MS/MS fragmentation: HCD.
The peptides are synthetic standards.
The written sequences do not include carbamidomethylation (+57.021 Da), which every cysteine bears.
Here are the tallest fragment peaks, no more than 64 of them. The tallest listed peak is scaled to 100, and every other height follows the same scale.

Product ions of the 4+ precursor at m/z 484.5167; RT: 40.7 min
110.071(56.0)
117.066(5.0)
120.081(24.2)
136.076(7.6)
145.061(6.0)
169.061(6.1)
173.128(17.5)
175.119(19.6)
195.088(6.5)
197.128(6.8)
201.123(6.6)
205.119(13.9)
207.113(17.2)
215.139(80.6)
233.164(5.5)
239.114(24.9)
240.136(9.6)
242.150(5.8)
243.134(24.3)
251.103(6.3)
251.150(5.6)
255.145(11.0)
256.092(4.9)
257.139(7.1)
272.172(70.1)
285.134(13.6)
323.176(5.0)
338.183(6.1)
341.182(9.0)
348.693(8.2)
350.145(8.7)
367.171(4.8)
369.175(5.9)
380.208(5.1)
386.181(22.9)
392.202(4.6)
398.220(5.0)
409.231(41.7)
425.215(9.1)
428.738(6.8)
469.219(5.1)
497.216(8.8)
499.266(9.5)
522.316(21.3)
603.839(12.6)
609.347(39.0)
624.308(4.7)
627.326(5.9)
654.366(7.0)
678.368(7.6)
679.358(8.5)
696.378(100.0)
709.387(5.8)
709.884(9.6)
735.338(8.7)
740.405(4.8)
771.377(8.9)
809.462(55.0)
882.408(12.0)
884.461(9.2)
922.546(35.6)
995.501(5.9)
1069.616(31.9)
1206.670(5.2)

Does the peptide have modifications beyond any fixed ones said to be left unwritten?
No, nothing to report.

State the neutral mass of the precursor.
1934.038 Da, which is the difference m/z − 1.00728 multiplied by 4.

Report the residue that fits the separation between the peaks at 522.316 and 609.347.
The separation is 87.031, consistent with serine (S) at residue mass 87.032.

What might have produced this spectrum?
1. LEGSLQTHFLLSSLHPR (confidence 0.99)

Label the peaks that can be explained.
175.119 -> y1, 272.172 -> y2, 409.231 -> y3, 205.119 -> y3++, 522.316 -> y4, 609.347 -> y5, 696.378 -> y6, 348.693 -> y6++, 809.462 -> y7, 922.546 -> y8, 1069.616 -> y9, 1206.670 -> y10, 603.839 -> y10++, 654.366 -> y11++, 243.134 -> b2, 255.145 -> y2-NH3, 392.202 -> y3-NH3, 678.368 -> y6-H2O, 679.358 -> y6-NH3, 709.387 -> y12-H2O++, 709.884 -> y12-NH3++, 369.175 -> b4-H2O, 995.501 -> b9-H2O, 215.139 -> a2, 117.066 -> internal-GS-CO, 145.061 -> internal-GS, 173.128 -> internal-SL-CO, 201.123 -> internal-SL, 239.114 -> internal-TH, 242.150 -> internal-LQ, 251.150 -> internal-LH, 257.139 -> internal-HF-CO, 285.134 -> internal-HF, 338.183 -> internal-SLH, 367.171 -> internal-QTH, 386.181 -> internal-THF, 398.220 -> internal-HFL, 425.215 -> internal-SSLH, 499.266 -> internal-THFL, 110.071 -> imm(H), 120.081 -> imm(F)

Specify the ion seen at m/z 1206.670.
The peak at m/z 1206.670 is assigned to y10, which represents the last 10 residues (HFLLSSLHPR), charge 1+.

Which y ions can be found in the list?
y1, y2, y3, y4, y5, y6, y7, y8, y9, y10 and y11.

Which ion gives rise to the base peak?
m/z 696.378 represents y6, namely the last 6 residues (SSLHPR), charge 1+.

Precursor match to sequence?
The calculated m/z comes out at 484.5166, for an error of +0.2 ppm.